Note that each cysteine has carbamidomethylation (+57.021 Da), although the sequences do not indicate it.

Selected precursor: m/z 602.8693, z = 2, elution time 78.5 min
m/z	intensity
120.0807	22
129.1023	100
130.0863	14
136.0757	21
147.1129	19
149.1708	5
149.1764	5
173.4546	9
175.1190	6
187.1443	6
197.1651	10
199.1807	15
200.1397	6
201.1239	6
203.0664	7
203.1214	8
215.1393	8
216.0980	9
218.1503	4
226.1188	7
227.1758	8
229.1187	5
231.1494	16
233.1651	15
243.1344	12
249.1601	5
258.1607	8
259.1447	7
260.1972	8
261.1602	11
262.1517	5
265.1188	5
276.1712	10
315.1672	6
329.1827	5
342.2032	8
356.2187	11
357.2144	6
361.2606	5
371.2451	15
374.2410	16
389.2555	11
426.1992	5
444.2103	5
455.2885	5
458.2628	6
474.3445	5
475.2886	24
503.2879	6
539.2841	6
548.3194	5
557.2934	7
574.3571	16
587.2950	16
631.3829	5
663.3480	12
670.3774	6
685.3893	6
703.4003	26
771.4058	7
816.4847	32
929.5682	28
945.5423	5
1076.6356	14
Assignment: KFIIEVTNIK
Conf.: 99%
Not ruled out: nothing close
Modifications: none | Elemental formula: C57H97N13O15 | Theoretical neutral mass: 1203.7227 Da | Intensity explained: 73% | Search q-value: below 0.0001 | Measured neutral mass: 1203.724 Da | Stretches of unproven order: none
What each peak is:
120.0807	22	immonium F
129.1023	100	y1-18
130.0863	14	y1-17
136.0757	21	none
147.1129	19	y1
149.1708	5	none
149.1764	5	none
173.4546	9	none
175.1190	6	none
187.1443	6	none
197.1651	10	none
199.1807	15	internal-II-28
200.1397	6	none
201.1239	6	internal-VT
203.0664	7	none
203.1214	8	none
215.1393	8	internal-IE-28
216.0980	9	internal-TN
218.1503	4	none
226.1188	7	none
227.1758	8	internal-II
229.1187	5	internal-EV
231.1494	16	none
233.1651	15	internal-FI-28
243.1344	12	internal-IE
249.1601	5	none
258.1607	8	b2-18
259.1447	7	b2-17
260.1972	8	y2
261.1602	11	internal-FI
262.1517	5	none
265.1188	5	none
276.1712	10	b2
315.1672	6	internal-VTN
329.1827	5	internal-TNI
342.2032	8	internal-IEV
356.2187	11	internal-IIE
357.2144	6	y3-17
361.2606	5	a3
371.2451	15	b3-18
374.2410	16	y3
389.2555	11	b3
426.1992	5	none
444.2103	5	internal-EVTN
455.2885	5	internal-IIEV
458.2628	6	y4-17
474.3445	5	none
475.2886	24	y4
503.2879	6	internal-FIIE
539.2841	6	none
548.3194	5	none
557.2934	7	none
574.3571	16	y5
587.2950	16	none
631.3829	5	b5
663.3480	12	none
670.3774	6	none
685.3893	6	y6-18
703.4003	26	y6
771.4058	7	none
816.4847	32	y7
929.5682	28	y8
945.5423	5	b8
1076.6356	14	y9

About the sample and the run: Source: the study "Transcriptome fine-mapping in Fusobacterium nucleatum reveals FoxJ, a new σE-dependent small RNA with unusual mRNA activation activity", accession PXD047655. Origin (species): Fusobacterium nucleatum subsp. nucleatum ATCC 23726. Sample details: strain: ATCC 23726; material: cells; genome: NZ_CP028109.1. Digest: trypsin. Mass spectrometer: Orbitrap Fusion. Fragmentation method: HCD.